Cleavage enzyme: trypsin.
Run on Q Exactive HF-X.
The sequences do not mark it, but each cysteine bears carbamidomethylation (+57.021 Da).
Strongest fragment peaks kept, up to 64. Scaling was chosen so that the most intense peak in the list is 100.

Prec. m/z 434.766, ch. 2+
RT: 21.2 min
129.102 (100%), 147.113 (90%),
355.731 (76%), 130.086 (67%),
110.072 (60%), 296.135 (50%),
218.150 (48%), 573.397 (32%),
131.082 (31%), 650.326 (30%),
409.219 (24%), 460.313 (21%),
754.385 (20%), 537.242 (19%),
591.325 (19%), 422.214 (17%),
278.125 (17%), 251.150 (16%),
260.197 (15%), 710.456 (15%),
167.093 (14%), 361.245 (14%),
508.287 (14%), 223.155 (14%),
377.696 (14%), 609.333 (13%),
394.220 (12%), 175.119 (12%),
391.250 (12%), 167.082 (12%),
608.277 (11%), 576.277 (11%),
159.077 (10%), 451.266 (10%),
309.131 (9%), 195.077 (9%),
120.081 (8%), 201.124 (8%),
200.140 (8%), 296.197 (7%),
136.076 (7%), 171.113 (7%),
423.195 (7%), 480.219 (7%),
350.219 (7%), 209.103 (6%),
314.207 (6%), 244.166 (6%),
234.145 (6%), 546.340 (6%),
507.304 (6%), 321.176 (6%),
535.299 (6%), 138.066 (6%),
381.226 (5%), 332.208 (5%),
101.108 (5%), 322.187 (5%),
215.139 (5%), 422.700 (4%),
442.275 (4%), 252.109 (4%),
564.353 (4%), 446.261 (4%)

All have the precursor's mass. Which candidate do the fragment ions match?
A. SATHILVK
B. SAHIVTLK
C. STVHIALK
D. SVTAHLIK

B

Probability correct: 99%
Peak labels:
101.11: immonium K
110.07: immonium H
129.10: y1-H2O
130.09: y1-NH3
131.08: a2
147.11: y1
159.08: b2
201.12: internal VT
209.10: internal AH
215.14: internal TL
223.16: internal HI-CO
251.15: internal HI
260.20: y2
278.13: b3-H2O
296.14: b3
296.20: internal IVT-H2O
314.21: internal IVT
322.19: internal AHI
350.22: internal HIV
355.73: y6^2
361.25: y3
381.23: a4
391.25: y7^2
409.22: b4
451.27: internal HIVT
460.31: y4
508.29: b5
573.40: y5
591.33: b6-H2O
609.33: b6
710.46: y6